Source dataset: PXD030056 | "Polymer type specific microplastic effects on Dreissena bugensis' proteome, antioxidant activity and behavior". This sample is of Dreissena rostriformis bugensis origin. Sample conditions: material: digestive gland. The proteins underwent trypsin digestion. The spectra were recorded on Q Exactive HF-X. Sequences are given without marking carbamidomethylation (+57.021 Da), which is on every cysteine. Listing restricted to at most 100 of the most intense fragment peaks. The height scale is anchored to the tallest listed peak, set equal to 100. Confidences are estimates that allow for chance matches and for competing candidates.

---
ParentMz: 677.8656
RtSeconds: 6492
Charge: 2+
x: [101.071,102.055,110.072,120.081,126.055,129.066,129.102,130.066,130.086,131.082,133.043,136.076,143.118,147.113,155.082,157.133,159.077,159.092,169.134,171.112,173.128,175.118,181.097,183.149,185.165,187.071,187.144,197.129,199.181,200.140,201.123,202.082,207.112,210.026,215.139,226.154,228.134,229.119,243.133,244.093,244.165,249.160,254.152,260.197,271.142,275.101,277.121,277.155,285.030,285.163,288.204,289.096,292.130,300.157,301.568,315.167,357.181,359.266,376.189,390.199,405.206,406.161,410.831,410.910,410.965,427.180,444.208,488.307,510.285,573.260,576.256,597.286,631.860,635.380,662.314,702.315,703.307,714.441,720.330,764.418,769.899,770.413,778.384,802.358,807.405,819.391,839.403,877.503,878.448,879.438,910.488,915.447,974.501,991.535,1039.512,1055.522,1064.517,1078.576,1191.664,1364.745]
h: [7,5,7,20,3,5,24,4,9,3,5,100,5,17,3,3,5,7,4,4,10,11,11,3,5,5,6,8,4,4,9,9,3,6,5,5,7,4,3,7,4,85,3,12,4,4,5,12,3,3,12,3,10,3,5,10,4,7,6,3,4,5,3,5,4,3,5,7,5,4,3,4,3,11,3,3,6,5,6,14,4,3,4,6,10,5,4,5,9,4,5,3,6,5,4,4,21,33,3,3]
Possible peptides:
#1 YISNLEFEVIK, probability 99%
Theoretical neutral mass: 1353.7180 Da
Mass error: -1.0 ppm
Intensity explained: 56%
Cleavages seen: 9 of 10
Protein: Uncharacterized protein (DPMN_105037, A0A9D4HGB3)
Observed mass: 1353.717 Da
Order not shown by the fragments: S3-N4
Marked peaks: 102.06 [imm E] | 120.08 [imm F] | 129.10 [y1-H2O] | 130.09 [y1-NH3] | 136.08 [imm Y] | 147.11 [y1] | 173.13 [IS-CO internal] | 200.14 [NL-CO internal] | 201.12 [IS internal] | 202.08 [SN internal] | 215.14 [LE-CO internal] | 228.13 [NL internal] | 229.12 [EV internal] | 243.13 [LE internal] | 249.16 [a2] | 260.20 [y2] | 277.12 [EF internal] | 277.16 [b2] | 315.17 [ISN internal] | 359.27 [y3] | 376.19 [FEV internal] | 406.16 [EFE internal] | 444.21 [SNLE internal] | 488.31 [y4] | 635.38 [y5] | 764.42 [y6] | 877.50 [y7] | 1078.58 [y9] | 1191.66 [y10]